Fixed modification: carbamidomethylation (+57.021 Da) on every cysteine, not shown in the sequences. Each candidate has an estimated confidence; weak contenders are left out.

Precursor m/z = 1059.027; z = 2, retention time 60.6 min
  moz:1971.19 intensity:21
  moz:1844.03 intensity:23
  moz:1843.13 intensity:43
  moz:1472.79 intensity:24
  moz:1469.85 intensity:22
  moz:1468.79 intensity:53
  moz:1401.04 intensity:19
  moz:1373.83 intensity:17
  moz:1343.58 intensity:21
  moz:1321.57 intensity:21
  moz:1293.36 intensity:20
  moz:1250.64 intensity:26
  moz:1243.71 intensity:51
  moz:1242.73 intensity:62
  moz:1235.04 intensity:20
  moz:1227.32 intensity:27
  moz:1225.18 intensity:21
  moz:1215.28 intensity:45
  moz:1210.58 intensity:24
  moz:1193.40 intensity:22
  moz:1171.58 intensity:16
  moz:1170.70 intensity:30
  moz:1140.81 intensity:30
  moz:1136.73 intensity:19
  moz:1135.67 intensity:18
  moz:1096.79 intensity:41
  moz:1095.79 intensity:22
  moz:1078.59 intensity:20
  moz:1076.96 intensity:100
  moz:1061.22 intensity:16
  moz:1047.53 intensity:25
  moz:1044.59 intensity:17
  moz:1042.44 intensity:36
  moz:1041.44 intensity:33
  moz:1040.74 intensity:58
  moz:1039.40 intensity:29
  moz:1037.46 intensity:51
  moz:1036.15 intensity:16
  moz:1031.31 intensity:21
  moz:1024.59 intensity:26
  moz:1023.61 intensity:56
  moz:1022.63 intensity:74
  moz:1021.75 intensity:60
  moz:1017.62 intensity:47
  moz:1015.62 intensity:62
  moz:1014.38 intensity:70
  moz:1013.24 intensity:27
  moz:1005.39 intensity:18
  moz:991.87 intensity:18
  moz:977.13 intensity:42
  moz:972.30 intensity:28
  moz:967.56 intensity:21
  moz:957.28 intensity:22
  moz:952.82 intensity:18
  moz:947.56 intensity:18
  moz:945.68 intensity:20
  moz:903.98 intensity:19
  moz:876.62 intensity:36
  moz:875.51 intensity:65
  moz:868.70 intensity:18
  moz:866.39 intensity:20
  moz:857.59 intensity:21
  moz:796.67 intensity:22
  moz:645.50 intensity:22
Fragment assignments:
ion	m/z
y5	645.50
y7 +TE	875.51
y8 +F	1022.63
y9 +L	1135.67
y10 +D	1250.64
y11 +A	1321.57
y12 +F	1468.79
b10	1095.79
b11 +F	1242.73
b13 +TE	1472.79
b16 +QEL	1843.13
b17 +Q	1971.19
y7 M+1	876.62
y8 M+1	1023.61
b11 M+1	1243.71
y12 M+1	1469.85
b16 M+1	1844.03
Best match: YLSTALFADLFTEQELQQ
Probability correct: 0.99
Formula: C97H145N21O32
Monoisotopic mass: 2116.0365 Da
Matched intensity: 31%
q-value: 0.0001
Observed mass: 2116.039 Da

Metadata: The protein sample was treated with trypsin for digestion. The spectra come from LTQ Orbitrap Elite, and fragmentation was by CID. Low-resolution MS/MS; allow 0.5 m/z on fragment masses.